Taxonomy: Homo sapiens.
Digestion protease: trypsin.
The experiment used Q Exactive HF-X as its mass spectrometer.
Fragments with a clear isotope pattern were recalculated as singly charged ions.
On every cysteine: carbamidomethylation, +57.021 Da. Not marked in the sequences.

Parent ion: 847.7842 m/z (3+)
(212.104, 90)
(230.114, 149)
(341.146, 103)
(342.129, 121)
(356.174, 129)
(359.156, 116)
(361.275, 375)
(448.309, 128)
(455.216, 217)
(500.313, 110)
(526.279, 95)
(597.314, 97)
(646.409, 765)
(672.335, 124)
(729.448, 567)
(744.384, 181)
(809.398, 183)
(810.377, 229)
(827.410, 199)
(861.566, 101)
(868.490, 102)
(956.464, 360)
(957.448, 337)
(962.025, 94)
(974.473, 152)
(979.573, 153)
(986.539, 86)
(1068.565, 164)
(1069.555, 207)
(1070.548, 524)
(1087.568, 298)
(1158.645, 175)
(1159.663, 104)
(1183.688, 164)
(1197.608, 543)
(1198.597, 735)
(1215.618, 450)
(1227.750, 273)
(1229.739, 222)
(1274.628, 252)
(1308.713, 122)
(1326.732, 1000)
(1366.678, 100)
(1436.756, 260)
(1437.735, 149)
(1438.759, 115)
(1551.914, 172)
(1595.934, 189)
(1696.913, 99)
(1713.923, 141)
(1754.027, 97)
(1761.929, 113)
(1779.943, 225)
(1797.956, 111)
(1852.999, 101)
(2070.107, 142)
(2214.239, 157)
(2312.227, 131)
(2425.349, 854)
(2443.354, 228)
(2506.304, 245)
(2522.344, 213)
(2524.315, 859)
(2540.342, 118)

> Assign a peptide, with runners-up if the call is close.
  QTELFAHFIQPAAQK[Label:2H(4)]T[Phospho]PTSPLK[Label:2H(4)]: 98%

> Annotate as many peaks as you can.
212.104  b(2)-18
230.114  b(2)
341.146  b(3)-18
342.129  b(3)-17
356.174  internal FAH
359.156  b(3)
361.275  y(3)
448.309  y(4)
455.216  b(4)-17
500.313  internal PAAQK[Label:2H(4)]
526.279  internal HFIQ
646.409  y(6)
672.335  b(6)-18
729.448  y(7)-98
809.398  b(7)-18
810.377  b(7)-17
827.410  b(7)
861.566  y(8)-98
956.464  b(8)-18
957.448  b(8)-17
962.025  y(17)^2+
974.473  b(8)
1069.555  b(9)-18
1087.568  b(9)
1158.645  y(10)
1197.608  b(10)-18
1198.597  b(10)-17
1215.618  b(10)
1308.713  y(12)-18
1326.732  y(12)
1366.678  b(12)-17
1437.735  b(13)-17
1696.913  b(15)-18
1754.027  y(16)-98
1797.956  b(16)-98
2070.107  y(18)
2214.239  y(20)-98
2312.227  y(20)

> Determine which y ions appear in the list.
y3, y4, y6, y10, y12, y17, y18 and y20.

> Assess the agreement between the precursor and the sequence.
The error is +1.1 ppm, given a calculated m/z of 847.7833.

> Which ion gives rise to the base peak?
m/z 1326.732 is due to y(12), that is, the last 12 residues (PAAQKTPTSPLK), charge 1+.

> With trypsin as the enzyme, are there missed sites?
Zero missed sites.